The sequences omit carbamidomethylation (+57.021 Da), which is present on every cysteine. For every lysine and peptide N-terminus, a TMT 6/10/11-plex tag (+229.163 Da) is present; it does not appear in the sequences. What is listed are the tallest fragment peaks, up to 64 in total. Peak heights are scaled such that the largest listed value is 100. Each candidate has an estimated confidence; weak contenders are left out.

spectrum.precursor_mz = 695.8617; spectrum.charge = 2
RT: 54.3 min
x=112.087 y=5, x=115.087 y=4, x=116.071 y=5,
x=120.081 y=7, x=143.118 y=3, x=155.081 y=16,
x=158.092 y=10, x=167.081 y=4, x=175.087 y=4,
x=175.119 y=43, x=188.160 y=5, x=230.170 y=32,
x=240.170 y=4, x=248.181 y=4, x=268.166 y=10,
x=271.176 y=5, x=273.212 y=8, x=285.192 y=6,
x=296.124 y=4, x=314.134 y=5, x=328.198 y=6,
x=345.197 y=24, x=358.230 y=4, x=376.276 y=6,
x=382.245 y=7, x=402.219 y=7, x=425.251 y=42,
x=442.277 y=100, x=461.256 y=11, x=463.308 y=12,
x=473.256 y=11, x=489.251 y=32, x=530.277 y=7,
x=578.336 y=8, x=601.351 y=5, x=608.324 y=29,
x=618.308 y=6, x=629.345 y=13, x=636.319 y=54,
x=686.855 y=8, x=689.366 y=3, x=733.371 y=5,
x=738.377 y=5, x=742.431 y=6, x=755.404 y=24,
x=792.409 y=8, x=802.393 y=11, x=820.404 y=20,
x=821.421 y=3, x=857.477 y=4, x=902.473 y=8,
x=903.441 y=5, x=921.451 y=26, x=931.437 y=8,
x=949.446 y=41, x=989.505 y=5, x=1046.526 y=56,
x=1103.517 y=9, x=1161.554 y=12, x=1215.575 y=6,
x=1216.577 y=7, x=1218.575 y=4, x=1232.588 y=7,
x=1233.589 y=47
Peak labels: [(175.119, "y1+ +R"), (442.277, "y4+ +PGL"), (755.404, "y7+ +PSE"), (902.473, "y8+ +F"), (989.505, "y9+ +S"), (1046.526, "y10+ +G"), (345.197, "b1+ +D"), (402.219, "b2+ +G"), (489.251, "b3+ +S"), (636.319, "b4+ +F"), (733.371, "b5+ +P"), (820.404, "b6+ +S"), (949.446, "b7+ +E"), (1103.517, "b9+ +PG"), (158.092, "y1-NH3+"), (271.176, "y2-NH3+"), (328.198, "y3-NH3+"), (425.251, "y4-NH3+"), (738.377, "y7-NH3+"), (618.308, "b4-H2O+"), (802.393, "b6-H2O+"), (931.437, "b7-H2O+"), (461.256, "a3+"), (608.324, "a4+"), (792.409, "a6+"), (921.451, "a7+"), (686.855, "precursor-H2O++"), (155.081, "internal PG"), (268.166, "internal PGL"), (296.124, "internal PSE-H2O"), (314.134, "internal PSE"), (112.087, "Imm-R-NH3"), (120.081, "Imm-F"), (230.170, "tag ion")]
Peptide candidates: {"DGSFPSEPGLR": "very strong, 99%"}
Modifications: only the fixed ones; Molecular formula: C58[13C]4H96N15[15N]O20; Mass error: -0.2 ppm; Explained intensity: 75%; Protein: Cdc42 effector protein 1 (CDC42EP1, Q00587); Organism: Homo sapiens; Residues the ladder does not order: P8-G9

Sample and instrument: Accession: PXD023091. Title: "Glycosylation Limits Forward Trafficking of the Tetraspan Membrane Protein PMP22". Sample source (organism): Homo sapiens. The study asks how N-glycosylation and ER quality control factors limit plasma membrane trafficking of PMP22 and its Charcot-Marie-Tooth disease variants. Myc-tagged wild type, glycosylation-deficient N41Q and unstable L16P PMP22 were expressed in HEK293 cells and co-immunoprecipitated with anti-myc beads; interacting proteins were quantified by TMT 6-plex against mock (untagged) controls. The peptides come from proteins digested with trypsin. The technique used to fragment the peptides was HCD.